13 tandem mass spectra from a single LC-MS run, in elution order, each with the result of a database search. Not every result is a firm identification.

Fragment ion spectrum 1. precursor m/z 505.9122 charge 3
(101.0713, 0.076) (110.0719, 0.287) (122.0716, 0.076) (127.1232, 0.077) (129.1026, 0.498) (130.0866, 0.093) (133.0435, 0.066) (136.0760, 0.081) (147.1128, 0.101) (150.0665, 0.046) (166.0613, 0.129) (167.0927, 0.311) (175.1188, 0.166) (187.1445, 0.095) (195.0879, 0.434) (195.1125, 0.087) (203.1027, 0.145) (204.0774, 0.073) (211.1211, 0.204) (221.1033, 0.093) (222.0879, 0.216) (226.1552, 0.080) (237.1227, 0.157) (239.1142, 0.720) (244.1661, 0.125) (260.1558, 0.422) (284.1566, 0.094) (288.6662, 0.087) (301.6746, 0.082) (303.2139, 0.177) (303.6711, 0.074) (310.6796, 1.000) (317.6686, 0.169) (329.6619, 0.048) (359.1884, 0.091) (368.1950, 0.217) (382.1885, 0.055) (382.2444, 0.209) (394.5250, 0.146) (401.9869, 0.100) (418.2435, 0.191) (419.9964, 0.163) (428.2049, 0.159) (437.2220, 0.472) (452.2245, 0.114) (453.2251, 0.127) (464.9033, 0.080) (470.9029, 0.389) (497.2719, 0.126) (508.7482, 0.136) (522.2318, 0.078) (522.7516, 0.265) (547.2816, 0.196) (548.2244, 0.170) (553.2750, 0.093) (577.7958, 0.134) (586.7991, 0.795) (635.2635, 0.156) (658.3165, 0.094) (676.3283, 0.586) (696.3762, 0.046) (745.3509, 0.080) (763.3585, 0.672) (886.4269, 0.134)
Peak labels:
ion	m/z
y1	147.1128
y2	303.2139
y3	418.2435
y4	547.2816
y5	676.3283
y6	763.3585
y6++	382.1885
b2	239.1142
b5	452.2245
y1-H2O	129.1026
y1-NH3	130.0866
y5-H2O	658.3165
y5-H2O++	329.6619
y6-H2O	745.3509
b2-H2O	221.1033
a2	211.1211
immonium H	110.0719
Possible peptides:
- THGVGM(cam)ISEEDRK - 0.25

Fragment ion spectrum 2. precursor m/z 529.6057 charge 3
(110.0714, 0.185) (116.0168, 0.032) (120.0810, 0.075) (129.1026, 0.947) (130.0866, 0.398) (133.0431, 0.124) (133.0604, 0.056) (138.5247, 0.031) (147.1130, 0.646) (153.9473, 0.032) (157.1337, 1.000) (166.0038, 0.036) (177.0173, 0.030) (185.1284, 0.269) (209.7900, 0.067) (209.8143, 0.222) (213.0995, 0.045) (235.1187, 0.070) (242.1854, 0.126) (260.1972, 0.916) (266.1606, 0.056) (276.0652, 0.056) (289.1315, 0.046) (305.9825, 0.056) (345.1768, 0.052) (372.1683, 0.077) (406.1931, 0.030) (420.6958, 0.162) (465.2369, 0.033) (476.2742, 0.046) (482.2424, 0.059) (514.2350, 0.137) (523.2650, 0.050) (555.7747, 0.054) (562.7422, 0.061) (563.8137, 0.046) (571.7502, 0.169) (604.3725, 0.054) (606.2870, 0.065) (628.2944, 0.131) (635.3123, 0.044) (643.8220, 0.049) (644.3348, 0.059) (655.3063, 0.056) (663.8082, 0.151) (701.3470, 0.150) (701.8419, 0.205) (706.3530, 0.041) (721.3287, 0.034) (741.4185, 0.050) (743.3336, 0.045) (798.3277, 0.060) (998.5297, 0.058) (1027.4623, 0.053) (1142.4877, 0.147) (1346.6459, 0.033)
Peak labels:
ion	m/z
y1	147.1130
y2	260.1972
y4	476.2742
y5	604.3725
y6	741.4185
y8	998.5297
y9++	563.8137
y10++	643.8220
y11++	701.3470
b2	185.1284
b9++	555.7747
b10++	606.2870
b11++	663.8082
y1-H2O	129.1026
y1-NH3	130.0866
y2-H2O	242.1854
y10-NH3++	635.3123
b11-NH3++	655.3063
a2	157.1337
prec-H2O+++	523.2650
internal HK	266.1606
internal DC(cam)	276.0652
internal C(cam)K	289.1315
internal KTD	345.1768
immonium H	110.0714
immonium C(cam)	133.0431
Possible peptides:
- ALDC(cam)KQEHKTDIK with an M+1 precursor - 0.99

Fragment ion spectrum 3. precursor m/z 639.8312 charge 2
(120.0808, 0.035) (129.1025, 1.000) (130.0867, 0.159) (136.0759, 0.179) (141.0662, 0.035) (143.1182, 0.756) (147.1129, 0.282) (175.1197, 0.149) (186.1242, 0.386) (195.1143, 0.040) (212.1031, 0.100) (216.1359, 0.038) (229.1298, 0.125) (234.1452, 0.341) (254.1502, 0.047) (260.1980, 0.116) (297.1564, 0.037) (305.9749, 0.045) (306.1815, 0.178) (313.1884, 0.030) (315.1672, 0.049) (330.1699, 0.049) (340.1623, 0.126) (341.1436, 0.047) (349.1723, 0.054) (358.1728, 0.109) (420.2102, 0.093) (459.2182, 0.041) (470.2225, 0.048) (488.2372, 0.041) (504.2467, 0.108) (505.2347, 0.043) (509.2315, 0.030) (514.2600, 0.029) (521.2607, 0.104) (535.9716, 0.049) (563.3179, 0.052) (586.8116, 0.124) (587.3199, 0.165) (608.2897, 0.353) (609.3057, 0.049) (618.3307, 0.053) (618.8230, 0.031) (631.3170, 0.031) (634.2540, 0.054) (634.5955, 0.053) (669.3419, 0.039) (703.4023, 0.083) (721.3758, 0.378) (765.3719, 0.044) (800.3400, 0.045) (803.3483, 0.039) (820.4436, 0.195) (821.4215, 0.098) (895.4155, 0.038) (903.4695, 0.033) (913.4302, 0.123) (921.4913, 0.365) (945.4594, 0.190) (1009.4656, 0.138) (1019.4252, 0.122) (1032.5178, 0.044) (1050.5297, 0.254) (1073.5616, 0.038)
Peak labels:
ion	m/z
y1	147.1129
y2	234.1452
y3	349.1723
y4	420.2102
y5	521.2607
y6	608.2897
y7	721.3758
y8	820.4436
y9	921.4913
y10	1050.5297
b2	229.1298
b3	358.1728
b4	459.2182
y1-H2O	129.1025
y1-NH3	130.0867
y2-H2O	216.1359
y10-H2O	1032.5178
b2-NH3	212.1031
b3-H2O	340.1623
b3-NH3	341.1436
b10-H2O++	514.2600
prec-NH3++	631.3170
Possible peptides:
- (carb)-GKETVISTADSK - 0.60
- GK(carb)ETVISTADSK - 0.25

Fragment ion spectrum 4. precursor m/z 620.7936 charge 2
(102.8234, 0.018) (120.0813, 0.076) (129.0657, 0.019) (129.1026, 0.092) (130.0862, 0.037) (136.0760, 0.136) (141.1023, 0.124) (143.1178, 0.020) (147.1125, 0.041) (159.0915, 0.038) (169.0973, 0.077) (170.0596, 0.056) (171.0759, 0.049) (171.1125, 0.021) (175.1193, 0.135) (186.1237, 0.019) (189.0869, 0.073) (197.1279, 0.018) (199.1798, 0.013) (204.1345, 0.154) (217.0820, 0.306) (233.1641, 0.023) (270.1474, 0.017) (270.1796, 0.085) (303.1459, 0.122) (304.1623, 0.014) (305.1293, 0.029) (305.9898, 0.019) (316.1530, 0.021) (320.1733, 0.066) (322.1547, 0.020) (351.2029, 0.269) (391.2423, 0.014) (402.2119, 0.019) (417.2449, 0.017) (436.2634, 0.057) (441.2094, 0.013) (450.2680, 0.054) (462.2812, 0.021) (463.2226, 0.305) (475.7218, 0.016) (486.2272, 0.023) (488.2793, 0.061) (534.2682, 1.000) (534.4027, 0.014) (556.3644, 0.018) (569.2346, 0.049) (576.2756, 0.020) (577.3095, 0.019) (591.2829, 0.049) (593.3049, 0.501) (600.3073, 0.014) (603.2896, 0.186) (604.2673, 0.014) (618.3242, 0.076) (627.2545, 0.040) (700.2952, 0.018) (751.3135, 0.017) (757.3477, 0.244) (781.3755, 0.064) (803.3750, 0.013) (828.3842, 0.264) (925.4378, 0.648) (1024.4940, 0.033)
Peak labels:
ion	m/z
y1	175.1193
y2	304.1623
y3	417.2449
y4	488.2793
y7	757.3477
y8	828.3842
y9	925.4378
y9++	463.2226
b2	217.0820
b3	316.1530
a2	189.0869
Possible peptides:
- TDVPAGD(-h2o)DALER - 0.45
- TDVPAGDD(-h2o)ALER - 0.45

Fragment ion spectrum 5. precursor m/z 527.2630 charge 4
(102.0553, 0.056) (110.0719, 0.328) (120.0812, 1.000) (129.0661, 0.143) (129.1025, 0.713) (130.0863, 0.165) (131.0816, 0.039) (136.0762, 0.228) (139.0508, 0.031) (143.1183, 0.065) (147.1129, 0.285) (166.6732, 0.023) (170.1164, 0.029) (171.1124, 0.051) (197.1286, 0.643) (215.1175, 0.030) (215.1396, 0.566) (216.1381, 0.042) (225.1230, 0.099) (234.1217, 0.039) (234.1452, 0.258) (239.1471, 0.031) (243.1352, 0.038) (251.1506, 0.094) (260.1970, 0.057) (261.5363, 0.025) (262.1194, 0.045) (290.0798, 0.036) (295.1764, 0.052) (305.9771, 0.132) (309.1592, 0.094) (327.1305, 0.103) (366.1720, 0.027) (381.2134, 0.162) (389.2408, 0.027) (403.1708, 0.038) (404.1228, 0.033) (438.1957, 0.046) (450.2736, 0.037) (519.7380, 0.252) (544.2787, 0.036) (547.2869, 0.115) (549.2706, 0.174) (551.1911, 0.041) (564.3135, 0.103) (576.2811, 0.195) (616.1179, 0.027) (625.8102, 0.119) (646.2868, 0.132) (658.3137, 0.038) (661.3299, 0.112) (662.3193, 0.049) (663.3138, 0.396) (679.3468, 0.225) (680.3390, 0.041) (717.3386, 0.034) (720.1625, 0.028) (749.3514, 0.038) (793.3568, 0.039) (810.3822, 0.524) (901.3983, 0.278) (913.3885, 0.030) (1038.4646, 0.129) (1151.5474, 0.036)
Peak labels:
ion	m/z
y1	147.1129
y2	234.1452
y3	381.2134
y4	544.2787
y5	658.3137
y7	901.3983
y8	1038.4646
y8++	519.7380
y9	1151.5474
y9++	576.2811
y10++	625.8102
y11++	661.3299
b2	243.1352
y1-H2O	129.1025
y1-NH3	130.0863
y2-H2O	216.1381
y14-H2O++	810.3822
b2-H2O	225.1230
b4-H2O	450.2736
b5-H2O	564.3135
b6-H2O	679.3468
a1	102.0553
a2	215.1396
internal AV-CO	143.1183
internal AV	171.1124
internal LH	251.1506
internal PND	327.1305
immonium H	110.0719
immonium F	120.0812
immonium Y	136.0762
Possible peptides:
- EIKPNDSAVLHNENYFSK with an M+1 precursor - 0.99

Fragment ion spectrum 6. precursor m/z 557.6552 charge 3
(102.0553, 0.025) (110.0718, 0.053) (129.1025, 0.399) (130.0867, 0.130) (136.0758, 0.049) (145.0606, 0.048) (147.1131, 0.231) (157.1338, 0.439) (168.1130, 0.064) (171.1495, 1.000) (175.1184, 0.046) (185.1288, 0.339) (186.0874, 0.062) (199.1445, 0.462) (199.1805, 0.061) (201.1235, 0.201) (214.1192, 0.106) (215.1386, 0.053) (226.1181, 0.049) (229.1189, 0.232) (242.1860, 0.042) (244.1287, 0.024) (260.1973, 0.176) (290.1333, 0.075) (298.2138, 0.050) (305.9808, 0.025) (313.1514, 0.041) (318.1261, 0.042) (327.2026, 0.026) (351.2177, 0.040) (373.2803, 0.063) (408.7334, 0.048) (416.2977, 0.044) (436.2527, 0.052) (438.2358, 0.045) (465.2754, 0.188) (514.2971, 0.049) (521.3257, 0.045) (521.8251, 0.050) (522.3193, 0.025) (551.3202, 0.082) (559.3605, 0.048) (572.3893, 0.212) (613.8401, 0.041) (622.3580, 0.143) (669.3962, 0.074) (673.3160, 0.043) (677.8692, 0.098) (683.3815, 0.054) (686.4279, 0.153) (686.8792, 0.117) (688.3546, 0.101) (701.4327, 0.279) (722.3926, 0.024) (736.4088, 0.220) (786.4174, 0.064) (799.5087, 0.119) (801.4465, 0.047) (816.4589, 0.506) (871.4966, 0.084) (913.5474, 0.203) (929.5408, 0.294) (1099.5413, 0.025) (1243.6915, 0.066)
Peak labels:
ion	m/z
y1	147.1131
y2	260.1973
y3	373.2803
y6	686.4279
y7	799.5087
y8	913.5474
y9++	521.3257
y11	1243.6915
y11++	622.3580
y12++	686.8792
y13++	736.4088
b2	199.1445
b3	298.2138
b5	514.2971
y1-H2O	129.1025
y1-NH3	130.0867
y2-H2O	242.1860
y6-NH3	669.3962
y11-NH3++	613.8401
y12-H2O++	677.8692
a2	171.1495
prec-H2O+++	551.3202
internal QG	186.0874
internal VE-CO	201.1235
internal VE	229.1189
internal DK	244.1287
immonium E	102.0553
y9++ isotope	521.8251
Possible peptides:
- VVVESDKNIQGQILK with an M+1 precursor - 0.99

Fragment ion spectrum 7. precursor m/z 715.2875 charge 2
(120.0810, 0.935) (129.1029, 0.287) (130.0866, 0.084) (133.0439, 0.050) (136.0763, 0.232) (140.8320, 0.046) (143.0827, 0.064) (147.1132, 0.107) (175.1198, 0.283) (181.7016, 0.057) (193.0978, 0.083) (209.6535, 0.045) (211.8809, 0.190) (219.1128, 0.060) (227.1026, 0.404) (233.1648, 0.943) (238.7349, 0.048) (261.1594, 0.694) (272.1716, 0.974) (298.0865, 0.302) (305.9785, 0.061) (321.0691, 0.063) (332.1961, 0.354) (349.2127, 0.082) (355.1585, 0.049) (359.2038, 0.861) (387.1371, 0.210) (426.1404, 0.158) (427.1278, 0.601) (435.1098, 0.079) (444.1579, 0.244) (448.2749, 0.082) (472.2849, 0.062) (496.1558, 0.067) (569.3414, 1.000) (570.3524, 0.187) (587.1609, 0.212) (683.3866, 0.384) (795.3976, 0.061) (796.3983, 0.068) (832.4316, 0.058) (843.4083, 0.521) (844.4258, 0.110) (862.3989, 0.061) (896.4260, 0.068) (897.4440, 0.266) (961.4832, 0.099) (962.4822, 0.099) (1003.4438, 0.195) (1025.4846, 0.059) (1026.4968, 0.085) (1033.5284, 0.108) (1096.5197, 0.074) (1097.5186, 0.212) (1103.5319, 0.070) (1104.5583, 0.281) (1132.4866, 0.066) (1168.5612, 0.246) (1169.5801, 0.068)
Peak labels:
ion	m/z
y1	175.1198
y2	272.1716
y3	359.2038
y4	472.2849
y5	569.3414
y6	683.3866
y7	843.4083
y8	1003.4438
y9	1132.4866
b3	298.0865
b4	427.1278
b5	587.1609
internal PE	227.1026
internal C(cam)C(cam)	321.0691
internal C(cam)C(cam)N	435.1098
internal GPEC(cam)	444.1579
immonium C(cam)	133.0439
Possible peptides:
- C(pyrocam)GPEC(cam)C(cam)NPISPR - 0.70

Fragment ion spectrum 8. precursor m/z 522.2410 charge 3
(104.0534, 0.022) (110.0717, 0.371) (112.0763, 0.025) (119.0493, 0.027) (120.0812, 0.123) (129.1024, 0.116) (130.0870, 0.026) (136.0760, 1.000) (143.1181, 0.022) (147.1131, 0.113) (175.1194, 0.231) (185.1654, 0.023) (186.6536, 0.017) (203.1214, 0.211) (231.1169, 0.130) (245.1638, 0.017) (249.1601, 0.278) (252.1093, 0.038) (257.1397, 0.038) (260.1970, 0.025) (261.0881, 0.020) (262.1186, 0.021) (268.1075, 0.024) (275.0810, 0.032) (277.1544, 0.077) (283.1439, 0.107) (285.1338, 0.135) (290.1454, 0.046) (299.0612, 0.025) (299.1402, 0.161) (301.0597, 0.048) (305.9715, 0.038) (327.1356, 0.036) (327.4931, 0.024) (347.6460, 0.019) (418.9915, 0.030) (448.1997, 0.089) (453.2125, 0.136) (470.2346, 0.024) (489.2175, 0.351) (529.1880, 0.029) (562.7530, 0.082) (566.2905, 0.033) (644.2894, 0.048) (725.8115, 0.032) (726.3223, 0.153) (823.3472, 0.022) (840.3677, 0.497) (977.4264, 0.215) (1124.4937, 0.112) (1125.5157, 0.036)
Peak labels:
ion	m/z
y1	175.1194
y2	290.1454
y3	453.2125
y4	566.2905
y5	726.3223
y6	840.3677
y7	977.4264
y7++	489.2175
y8	1124.4937
y8++	562.7530
y9++	644.2894
y10++	725.8115
b2	277.1544
y6-NH3	823.3472
a2	249.1601
internal HN	252.1093
internal FH-CO	257.1397
internal NC(cam)	275.0810
internal FH	285.1338
internal YY-CO	299.1402
internal YY	327.1356
internal YFH	448.1997
immonium H	110.0717
immonium F	120.0812
immonium Y	136.0760
Possible peptides:
- IYYFHNC(cam)IYDR with an M+1 precursor - 0.99

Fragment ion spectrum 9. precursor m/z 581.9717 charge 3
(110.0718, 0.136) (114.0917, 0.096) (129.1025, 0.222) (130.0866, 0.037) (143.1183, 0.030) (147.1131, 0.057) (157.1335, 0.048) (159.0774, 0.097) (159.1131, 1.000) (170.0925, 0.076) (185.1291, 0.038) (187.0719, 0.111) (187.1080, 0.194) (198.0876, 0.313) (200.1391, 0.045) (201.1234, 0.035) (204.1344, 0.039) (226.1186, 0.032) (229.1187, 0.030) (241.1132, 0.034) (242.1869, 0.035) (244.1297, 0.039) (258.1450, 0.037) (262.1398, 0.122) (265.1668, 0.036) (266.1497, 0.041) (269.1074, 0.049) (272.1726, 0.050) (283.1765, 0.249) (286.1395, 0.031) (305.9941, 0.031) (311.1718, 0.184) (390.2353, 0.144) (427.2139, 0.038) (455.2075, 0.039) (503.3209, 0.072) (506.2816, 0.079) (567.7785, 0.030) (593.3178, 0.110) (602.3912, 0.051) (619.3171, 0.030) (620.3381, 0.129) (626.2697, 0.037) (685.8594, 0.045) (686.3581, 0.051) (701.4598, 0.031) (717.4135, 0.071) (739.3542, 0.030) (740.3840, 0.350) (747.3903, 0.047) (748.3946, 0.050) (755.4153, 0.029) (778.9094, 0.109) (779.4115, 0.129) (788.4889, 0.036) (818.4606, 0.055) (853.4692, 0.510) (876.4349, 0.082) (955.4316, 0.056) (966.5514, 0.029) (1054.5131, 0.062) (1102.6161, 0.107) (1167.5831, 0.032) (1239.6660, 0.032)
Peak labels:
ion	m/z
y1	147.1131
y2	262.1398
y3	390.2353
y4	503.3209
y5	602.3912
y6	717.4135
y7	818.4606
y10	1102.6161
y11	1239.6660
y11++	620.3381
y12++	685.8594
y14++	778.9094
b2	187.1080
y1-H2O	129.1025
y1-NH3	130.0866
y2-H2O	244.1297
a2	159.1131
internal SVMH	455.2075
immonium H	110.0718
y12++ isotope	686.3581
y14++ isotope	779.4115
Possible peptides:
- SVSVMHGNLTDVIKDK with an M+1 precursor - 0.90

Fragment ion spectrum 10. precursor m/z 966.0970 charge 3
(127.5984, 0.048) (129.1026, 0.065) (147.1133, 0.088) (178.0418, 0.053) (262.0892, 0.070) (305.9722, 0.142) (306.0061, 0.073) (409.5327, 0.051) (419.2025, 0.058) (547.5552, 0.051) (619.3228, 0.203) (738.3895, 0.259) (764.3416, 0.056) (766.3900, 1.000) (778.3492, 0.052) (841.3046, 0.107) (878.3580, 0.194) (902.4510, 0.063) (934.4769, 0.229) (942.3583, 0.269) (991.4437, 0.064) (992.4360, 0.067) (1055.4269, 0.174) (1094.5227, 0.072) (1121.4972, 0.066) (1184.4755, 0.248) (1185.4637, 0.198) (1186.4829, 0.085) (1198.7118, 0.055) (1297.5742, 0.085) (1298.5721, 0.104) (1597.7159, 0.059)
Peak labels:
ion	m/z
y1	147.1133
y6	841.3046
y7	942.3583
y8	1055.4269
y9	1184.4755
y10	1297.5742
b3	419.2025
b5	619.3228
b6	766.3900
b8	934.4769
b9	1094.5227
b15	1597.7159
y1-H2O	129.1026
y7-CH4SO	878.3580
y8-CH4SO	991.4437
y10 isotope	1298.5721
Possible peptides:
- RFDTVFPAC(cam)GSSNSAIELTC(cam)EEM(ox)EK with an M+2 precursor - 0.90

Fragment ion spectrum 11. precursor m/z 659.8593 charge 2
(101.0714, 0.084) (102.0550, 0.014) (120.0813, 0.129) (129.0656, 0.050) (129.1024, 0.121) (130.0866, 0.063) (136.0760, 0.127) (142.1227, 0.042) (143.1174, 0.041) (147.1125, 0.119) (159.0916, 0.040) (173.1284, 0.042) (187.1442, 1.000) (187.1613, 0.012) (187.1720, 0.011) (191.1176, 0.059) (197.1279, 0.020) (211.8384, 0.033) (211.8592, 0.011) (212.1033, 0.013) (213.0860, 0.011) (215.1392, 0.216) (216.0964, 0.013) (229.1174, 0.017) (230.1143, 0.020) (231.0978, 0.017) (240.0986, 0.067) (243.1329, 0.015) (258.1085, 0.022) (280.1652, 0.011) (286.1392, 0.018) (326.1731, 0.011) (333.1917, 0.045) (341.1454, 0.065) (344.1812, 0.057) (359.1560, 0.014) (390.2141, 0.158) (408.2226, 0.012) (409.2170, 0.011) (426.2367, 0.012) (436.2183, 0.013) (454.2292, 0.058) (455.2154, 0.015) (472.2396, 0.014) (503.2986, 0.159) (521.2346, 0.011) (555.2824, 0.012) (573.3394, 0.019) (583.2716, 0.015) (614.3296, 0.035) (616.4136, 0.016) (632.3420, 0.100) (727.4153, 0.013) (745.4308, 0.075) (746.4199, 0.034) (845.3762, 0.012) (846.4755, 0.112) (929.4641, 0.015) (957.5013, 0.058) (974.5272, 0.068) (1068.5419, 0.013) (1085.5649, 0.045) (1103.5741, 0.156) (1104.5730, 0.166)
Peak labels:
ion	m/z
y1	147.1125
y2	333.1917
y3	390.2141
y4	503.2986
y5	632.3420
y6	745.4308
y7	846.4755
y8	974.5272
y9	1103.5741
b2	215.1392
b3	344.1812
b4	472.2396
y1-H2O	129.1024
y1-NH3	130.0866
y5-H2O	614.3296
y6-H2O	727.4153
y8-NH3	957.5013
y9-H2O	1085.5649
b2-H2O	197.1279
b3-H2O	326.1731
b4-H2O	454.2292
b4-NH3	455.2154
b5-H2O	555.2824
a2	187.1442
internal QT-H2O	212.1033
internal QT	230.1143
internal EQ-H2O	240.0986
internal IE	243.1329
internal EQ	258.1085
internal EQT-H2O	341.1454
internal EQT	359.1560
immonium Q	101.0714
immonium E	102.0550
immonium W	159.0916
y9 isotope	1104.5730
Possible peptides:
- TIEQTLEIGWK with an M+1 precursor - 0.99

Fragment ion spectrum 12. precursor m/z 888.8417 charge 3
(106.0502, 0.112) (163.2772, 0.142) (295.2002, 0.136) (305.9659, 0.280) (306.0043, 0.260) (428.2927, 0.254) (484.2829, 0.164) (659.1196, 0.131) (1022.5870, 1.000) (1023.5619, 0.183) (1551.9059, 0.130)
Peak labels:
ion	m/z
y4	428.2927
y10	1022.5870
b9++	484.2829
Possible peptides:
- NKGVQLVIDAVLDYLPAPTDIPAIK with an M+1 precursor - 0.60

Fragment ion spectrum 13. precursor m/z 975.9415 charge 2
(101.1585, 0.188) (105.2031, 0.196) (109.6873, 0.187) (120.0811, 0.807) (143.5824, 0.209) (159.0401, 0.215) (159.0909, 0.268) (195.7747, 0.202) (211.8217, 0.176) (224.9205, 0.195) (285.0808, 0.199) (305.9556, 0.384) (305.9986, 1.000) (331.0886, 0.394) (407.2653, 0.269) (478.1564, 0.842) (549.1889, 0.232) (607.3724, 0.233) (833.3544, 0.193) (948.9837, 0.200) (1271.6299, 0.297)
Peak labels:
ion	m/z
y3	407.2653
b1	159.0401
b3	331.0886
b4	478.1564
b5	549.1889
immonium F	120.0811
Possible peptides:
- (carb)-DGDFAMSYDDALSIFLK - 0.40

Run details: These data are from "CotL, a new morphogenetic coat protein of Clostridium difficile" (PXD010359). The sample was obtained from Clostridioides difficile 630. Conditions of this sample: strain: 630; material: spores; extract: total spore proteins, urea 8 M. Proteins were proteolysed with trypsin. The instrument in this experiment was Q Exactive HF; ions were fragmented by HCD.